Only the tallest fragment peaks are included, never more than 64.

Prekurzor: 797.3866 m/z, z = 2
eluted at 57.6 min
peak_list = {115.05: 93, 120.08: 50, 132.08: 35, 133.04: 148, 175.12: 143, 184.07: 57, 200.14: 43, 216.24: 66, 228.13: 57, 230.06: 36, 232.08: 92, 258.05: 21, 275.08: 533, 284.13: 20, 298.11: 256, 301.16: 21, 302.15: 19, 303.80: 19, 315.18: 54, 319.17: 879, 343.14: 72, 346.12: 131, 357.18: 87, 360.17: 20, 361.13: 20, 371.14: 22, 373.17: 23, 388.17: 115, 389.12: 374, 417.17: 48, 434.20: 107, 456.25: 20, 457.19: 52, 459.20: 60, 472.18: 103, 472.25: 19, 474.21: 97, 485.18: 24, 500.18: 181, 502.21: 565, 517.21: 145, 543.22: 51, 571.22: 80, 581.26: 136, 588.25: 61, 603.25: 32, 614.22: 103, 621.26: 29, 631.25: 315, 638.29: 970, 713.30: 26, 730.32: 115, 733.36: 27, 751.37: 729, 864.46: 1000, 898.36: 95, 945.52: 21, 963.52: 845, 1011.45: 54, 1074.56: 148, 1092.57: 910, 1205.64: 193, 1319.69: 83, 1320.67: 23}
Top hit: (carb)-AC(cam)NLEVILGFDGSR [90%]
Chemical formula: C67H108N20O23S
Monoisotopic mass: 1592.7617 Da
Bonds covered: 12 of 13
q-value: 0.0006
Residues the ladder does not order: G12-S13
Marked peaks:
y8	864.46
y6	638.29
y10	1092.57
y3	319.17
y9	963.52
y7	751.37
b4	502.21
b2	275.08
b3	389.12
b5	631.25
y11	1205.64
imm(C(cam))	133.04
y10-H2O	1074.56
int C(cam)NLE	517.21
y1	175.12
y5	581.26
b6	730.32
int C(cam)NL	388.17
y4	434.20
b5-NH3	614.22
a4	474.21
b1	115.05
int NLE	357.18
y12	1319.69
int NL	228.13
imm(F)	120.08
y4-NH3	417.17
int NL-CO	200.14
a5	603.25
y6-NH3	621.26
y7-H2O	733.36
b6-NH3	713.30
b4-NH3	485.18
y9-H2O	945.52
y3-H2O	301.16
a3	361.13
int NLEV	456.25
y3-NH3	302.15

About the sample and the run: The sample was sourced from Mus musculus. Conditions of this sample: strain: C57BL/6; material: knee joint cartilage; health: osteoarthritis (anterior cruciate ligament transection). Protease: trypsin. For these measurements the instrument was Q Exactive HF.